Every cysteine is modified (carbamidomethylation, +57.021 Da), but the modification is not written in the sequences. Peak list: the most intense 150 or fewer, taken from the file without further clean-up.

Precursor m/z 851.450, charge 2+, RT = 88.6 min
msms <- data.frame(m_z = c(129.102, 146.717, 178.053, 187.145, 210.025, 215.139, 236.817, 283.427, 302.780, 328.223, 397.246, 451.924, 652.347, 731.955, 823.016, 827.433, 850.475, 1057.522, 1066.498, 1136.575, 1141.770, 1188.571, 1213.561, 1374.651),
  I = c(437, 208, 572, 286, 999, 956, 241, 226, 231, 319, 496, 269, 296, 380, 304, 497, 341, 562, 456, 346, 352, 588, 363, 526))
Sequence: TLLSVMTEGTPRPDGK, probability 90%
Mods: none; Elemental formula: C72H124N20O25S; Monoisotopic mass: 1700.8767 Da; Cleavages seen: 5 of 15; Source protein: Probable ATP-citrate synthase (acly-1, P53585); Organism: Caenorhabditis elegans; Residues the ladder does not order: T1-L2, S4-V5, T7-E8, G9-K16
Fragment ions: y(1)-H2O at 129.102; a(2) at 187.145; b(2) at 215.139; b(3) at 328.223; b(4)-H2O at 397.246; y(6)-NH3 at 652.347; y(8) at 827.433; y(10) at 1057.522; y(11) at 1188.571; y(13) at 1374.651

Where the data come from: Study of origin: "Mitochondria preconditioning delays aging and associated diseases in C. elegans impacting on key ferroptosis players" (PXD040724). The sample was prepared from Caenorhabditis elegans. Sample conditions: material: whole worms; extract: tryptic digest of worm lysate. Cleaved with trypsin. Instrument | Q Exactive.